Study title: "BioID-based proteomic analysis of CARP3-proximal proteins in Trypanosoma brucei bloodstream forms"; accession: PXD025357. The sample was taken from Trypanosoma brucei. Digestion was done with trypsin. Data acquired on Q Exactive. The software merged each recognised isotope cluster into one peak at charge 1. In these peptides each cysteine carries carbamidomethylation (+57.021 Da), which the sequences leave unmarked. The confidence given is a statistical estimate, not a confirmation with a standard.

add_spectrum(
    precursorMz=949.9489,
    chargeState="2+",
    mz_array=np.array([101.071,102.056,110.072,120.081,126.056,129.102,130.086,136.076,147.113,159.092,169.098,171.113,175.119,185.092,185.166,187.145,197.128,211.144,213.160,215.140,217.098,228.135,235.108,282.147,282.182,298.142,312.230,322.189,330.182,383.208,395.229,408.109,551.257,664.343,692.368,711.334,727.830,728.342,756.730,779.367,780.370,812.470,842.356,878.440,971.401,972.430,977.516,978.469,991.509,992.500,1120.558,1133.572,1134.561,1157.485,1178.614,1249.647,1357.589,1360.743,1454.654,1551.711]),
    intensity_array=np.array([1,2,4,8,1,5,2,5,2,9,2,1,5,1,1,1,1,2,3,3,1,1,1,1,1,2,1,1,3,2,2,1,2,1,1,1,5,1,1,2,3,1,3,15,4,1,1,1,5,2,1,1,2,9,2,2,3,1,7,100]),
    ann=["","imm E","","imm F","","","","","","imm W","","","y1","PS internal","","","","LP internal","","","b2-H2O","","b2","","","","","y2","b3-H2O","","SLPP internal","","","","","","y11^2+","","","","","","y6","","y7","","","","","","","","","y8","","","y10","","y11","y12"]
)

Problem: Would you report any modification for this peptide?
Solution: No modification to report.

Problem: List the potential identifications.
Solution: FSLPPSLWECTVCFR
Estimated confidence: 99%

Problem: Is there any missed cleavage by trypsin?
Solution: No.

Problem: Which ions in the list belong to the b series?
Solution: b2.

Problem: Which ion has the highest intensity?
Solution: At m/z 1551.711 the ion is y12, which denotes the last 12 residues (PPSLWECTVCFR), charge 1+.